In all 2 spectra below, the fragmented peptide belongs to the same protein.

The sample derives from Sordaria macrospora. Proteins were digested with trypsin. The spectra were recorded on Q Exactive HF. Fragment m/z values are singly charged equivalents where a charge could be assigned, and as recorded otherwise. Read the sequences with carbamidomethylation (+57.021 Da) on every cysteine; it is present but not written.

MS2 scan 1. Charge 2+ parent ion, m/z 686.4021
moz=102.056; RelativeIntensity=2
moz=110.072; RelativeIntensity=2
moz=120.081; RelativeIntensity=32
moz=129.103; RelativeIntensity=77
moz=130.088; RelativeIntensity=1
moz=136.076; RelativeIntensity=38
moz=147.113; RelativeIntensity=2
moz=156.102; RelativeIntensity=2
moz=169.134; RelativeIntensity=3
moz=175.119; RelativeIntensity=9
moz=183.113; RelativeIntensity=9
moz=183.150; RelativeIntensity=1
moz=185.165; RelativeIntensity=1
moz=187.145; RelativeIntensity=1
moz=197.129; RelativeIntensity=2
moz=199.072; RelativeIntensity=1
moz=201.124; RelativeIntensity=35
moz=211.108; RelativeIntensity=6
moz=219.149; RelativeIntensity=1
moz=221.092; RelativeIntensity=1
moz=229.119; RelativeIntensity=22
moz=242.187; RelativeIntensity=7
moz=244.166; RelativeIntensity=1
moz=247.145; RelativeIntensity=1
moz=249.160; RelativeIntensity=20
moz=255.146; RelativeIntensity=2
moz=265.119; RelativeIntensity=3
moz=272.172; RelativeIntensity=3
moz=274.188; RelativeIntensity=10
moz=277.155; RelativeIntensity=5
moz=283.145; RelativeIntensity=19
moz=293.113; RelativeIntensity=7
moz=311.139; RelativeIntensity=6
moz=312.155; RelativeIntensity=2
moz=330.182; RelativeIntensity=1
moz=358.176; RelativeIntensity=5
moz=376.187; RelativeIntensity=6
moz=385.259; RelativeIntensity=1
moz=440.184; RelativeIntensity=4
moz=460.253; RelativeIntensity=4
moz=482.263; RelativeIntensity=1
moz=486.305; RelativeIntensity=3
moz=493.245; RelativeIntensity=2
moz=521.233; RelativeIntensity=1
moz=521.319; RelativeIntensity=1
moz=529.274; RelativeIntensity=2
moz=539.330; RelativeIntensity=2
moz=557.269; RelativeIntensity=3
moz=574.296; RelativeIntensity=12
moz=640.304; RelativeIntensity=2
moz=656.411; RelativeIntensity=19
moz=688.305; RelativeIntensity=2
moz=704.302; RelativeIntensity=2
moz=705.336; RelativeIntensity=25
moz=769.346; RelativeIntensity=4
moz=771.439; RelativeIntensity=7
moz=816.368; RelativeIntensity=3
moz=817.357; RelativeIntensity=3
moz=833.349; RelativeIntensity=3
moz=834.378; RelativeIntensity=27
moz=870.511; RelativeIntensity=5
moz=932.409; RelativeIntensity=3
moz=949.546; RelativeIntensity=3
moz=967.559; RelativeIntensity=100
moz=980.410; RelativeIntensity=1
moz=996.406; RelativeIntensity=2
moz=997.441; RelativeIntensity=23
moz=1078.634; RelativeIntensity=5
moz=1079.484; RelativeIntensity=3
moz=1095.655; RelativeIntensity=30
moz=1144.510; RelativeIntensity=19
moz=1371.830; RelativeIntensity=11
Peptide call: YLKPVDGITLPR
Chance of being right: 99%
Lower-ranked matches: n/a
Peak identities: imm(Y) 136.076, y1 175.119, a2 249.160, y2-NH3 255.146, y2 272.172, b2 277.155, PVD internal 312.155, y3 385.259, PVDGI internal 482.263, y4 486.305, y10-H2O²⁺ 539.330, y6 656.411, y7 771.439, y8 870.511, y9-H2O 949.546, y9 967.559, y10-NH3 1078.634, y10 1095.655

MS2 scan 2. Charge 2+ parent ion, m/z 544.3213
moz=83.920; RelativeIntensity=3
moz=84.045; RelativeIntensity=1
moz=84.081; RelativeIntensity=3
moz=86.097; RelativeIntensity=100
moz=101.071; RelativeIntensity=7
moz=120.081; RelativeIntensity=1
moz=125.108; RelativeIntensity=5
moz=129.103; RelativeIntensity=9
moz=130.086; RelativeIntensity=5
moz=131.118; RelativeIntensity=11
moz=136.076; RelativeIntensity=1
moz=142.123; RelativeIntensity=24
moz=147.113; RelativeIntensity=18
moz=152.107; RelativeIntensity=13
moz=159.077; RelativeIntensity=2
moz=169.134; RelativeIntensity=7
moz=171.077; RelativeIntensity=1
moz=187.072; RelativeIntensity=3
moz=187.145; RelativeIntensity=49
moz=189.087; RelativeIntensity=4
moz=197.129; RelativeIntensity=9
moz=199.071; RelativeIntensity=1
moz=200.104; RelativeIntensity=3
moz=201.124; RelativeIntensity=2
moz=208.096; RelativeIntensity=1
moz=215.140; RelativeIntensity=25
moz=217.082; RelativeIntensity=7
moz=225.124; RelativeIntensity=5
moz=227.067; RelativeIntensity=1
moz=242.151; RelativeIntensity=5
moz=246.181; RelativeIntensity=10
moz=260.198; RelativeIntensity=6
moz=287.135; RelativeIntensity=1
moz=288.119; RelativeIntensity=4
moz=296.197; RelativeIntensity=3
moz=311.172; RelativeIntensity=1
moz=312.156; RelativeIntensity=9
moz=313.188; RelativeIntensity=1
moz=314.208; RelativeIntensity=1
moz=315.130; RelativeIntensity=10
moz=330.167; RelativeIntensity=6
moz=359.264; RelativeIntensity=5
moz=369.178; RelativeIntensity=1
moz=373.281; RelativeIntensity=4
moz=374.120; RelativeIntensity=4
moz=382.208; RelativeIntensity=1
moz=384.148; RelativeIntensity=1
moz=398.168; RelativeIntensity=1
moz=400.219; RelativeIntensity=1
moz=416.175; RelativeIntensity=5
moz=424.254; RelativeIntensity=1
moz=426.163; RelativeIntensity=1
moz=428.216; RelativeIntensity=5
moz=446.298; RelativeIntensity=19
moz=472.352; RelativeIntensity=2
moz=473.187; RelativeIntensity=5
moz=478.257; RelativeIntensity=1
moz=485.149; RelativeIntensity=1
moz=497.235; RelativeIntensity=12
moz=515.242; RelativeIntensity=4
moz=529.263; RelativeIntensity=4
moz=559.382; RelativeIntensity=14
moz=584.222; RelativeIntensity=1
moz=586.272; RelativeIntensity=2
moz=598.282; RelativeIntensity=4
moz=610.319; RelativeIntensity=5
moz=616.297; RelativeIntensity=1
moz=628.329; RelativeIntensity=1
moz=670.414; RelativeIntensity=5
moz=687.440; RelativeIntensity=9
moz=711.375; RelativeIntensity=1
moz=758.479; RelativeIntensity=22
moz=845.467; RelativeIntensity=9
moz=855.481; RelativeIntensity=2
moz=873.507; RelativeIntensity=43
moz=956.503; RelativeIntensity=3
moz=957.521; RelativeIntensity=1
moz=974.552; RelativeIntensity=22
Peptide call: LTDAQISIVK
Chance of being right: 99%
Lower-ranked matches: n/a
Peak identities: imm(Q-NH3) 84.045, imm(K-NH3) 84.081, imm(L/I) 86.097, imm(Q) 101.071, y1-H2O 129.103, y1-NH3 130.086, y1 147.113, DA-CO internal 159.077, DA internal 187.072, a2 187.145, TD-CO internal 189.087, b2-H2O 197.129, TD-H2O internal 199.071, AQ internal 200.104, IS internal 201.124, b2 215.140, TD internal 217.082, QI internal 242.151, y2 246.181, TDA internal 288.119, ISI-H2O internal 296.197, b3-H2O 312.156, AQI internal 313.188, ISI internal 314.208, DAQ internal 315.130, b3 330.167, y3 359.264, AQIS internal 400.219, TDAQ internal 416.175, DAQI internal 428.216, y4 446.298, b5 529.263, y5 559.382, y6-NH3 670.414, y6 687.440, b7-H2O 711.375, y7 758.479, y8 873.507, y9-NH3 957.521, y9 974.552

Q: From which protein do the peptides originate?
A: nitric oxide dioxygenase (SMACR_05696, A0A8S8ZP45).

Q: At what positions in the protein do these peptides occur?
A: LTDAQISIVK (3-12), YLKPVDGITLPR (173-184).

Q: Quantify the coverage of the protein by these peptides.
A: Sequence coverage is 5% (22 of 419 residues).